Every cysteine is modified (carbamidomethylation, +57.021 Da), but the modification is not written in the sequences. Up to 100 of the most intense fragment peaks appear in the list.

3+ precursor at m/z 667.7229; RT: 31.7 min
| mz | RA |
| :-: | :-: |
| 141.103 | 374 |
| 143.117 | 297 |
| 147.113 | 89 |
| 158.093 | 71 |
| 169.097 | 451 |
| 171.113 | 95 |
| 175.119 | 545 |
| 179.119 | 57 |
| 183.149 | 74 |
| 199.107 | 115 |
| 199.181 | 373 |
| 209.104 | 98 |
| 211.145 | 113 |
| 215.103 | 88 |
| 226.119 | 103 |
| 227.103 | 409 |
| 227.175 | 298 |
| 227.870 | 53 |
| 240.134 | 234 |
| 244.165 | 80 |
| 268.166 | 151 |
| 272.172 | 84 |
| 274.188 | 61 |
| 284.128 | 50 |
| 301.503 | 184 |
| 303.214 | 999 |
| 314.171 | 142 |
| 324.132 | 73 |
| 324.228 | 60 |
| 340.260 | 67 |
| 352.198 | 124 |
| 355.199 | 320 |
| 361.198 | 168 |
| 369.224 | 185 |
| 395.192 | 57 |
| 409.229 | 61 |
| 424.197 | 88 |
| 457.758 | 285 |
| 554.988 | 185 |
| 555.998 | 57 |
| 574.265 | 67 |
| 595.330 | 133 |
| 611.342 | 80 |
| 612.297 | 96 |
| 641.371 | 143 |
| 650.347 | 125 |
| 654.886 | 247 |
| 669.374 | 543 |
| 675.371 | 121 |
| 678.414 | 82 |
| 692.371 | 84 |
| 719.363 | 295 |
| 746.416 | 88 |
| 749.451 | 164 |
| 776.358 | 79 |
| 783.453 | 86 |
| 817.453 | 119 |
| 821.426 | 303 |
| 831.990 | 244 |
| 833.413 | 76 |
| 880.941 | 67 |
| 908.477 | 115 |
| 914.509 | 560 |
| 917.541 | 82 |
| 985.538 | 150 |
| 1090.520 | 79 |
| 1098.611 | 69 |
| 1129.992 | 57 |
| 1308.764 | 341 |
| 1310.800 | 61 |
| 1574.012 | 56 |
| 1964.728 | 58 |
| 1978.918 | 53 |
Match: GLPAPEKPLLAPAAKEDKR
Confidence: secure
Modifications: none
Monoisotopic mass: 2000.1419 Da
Mass error: +2.5 ppm
Bond coverage: 10 of 18
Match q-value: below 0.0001
Protein match: Small ribosomal subunit protein bS16 (rpsP, A0ABY6ICD4)
Position in protein: 85-103
Taxon: Streptomyces peucetius
Precursor neutral mass: 2000.147 Da
Fragment assignments:
* 175.119 = y1
* 303.214 = y2
* 746.416 = y6
* 817.453 = y7
* 409.229 = y7^2+
* 914.509 = y8
* 457.758 = y8^2+
* 985.538 = y9
* 1308.764 = y12
* 654.886 = y12^2+
* 783.453 = y14^2+
* 171.113 = b2
* 268.166 = b3
* 158.093 = y1-17
* 143.117 = a2
* 240.134 = internal APA
* 324.228 = internal PLL
* 355.199 = internal PEK
* 395.192 = internal PAPE
* 612.297 = internal PAAKED
* 678.414 = internal PEKPLL

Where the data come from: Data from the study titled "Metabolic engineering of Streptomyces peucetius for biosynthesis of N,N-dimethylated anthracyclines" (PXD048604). Organism of origin: Streptomyces peucetius subsp. caesius. Enzymatic digestion was performed using trypsin. Note that the data were acquired on Q Exactive HF with HCD fragmentation.